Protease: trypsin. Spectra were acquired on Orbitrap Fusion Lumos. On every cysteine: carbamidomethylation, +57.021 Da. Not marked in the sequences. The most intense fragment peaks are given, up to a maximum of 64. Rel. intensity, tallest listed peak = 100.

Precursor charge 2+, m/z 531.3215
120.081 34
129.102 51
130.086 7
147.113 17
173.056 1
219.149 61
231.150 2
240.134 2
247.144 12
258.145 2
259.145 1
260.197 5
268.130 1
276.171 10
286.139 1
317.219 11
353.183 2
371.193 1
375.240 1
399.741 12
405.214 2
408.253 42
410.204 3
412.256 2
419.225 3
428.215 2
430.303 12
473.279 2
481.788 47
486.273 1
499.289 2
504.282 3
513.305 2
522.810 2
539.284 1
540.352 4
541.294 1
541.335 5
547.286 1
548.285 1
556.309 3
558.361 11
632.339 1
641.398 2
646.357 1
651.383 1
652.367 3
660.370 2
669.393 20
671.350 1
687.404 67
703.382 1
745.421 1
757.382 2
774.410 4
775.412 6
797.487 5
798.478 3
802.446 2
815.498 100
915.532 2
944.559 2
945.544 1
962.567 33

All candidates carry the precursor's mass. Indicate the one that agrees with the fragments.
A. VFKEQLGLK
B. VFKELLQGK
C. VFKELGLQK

Answer: A

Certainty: 0.99
Assignments: 147.113 is y1, 260.197 is y2, 317.219 is y3, 430.303 is y4, 558.361 is y5, 687.404 is y6, 815.498 is y7, 408.253 is y7²⁺, 962.567 is y8, 481.788 is y8²⁺, 247.144 is b2, 375.240 is b3, 504.282 is b4, 632.339 is b5, 745.421 is b6, 802.446 is b7, 915.532 is b8, 129.102 is y1-H2O, 130.086 is y1-NH3, 541.335 is y5-NH3, 669.393 is y6-H2O, 797.487 is y7-H2O, 798.478 is y7-NH3, 399.741 is y7-NH3²⁺, 944.559 is y8-H2O, 945.544 is y8-NH3, 473.279 is y8-NH3²⁺, 486.273 is b4-H2O, 219.149 is a2, 522.810 is precursor-NH3²⁺, 240.134 is internal-KE-H2O, 258.145 is internal-KE, 276.171 is internal-FK, 353.183 is internal-EQL-H2O, 371.193 is internal-EQL, 405.214 is internal-FKE, 412.256 is internal-QLGL, 428.215 is internal-EQLG, 499.289 is internal-KEQL, 120.081 is imm(F)
Probably co-isolated: DGLNLQGTNK, charge 2, m/z 530.27; its peaks: 173.056 is b2, 286.139 is b3, 419.225 is y4, 547.286 is y5, 660.370 is y6, 774.410 is y7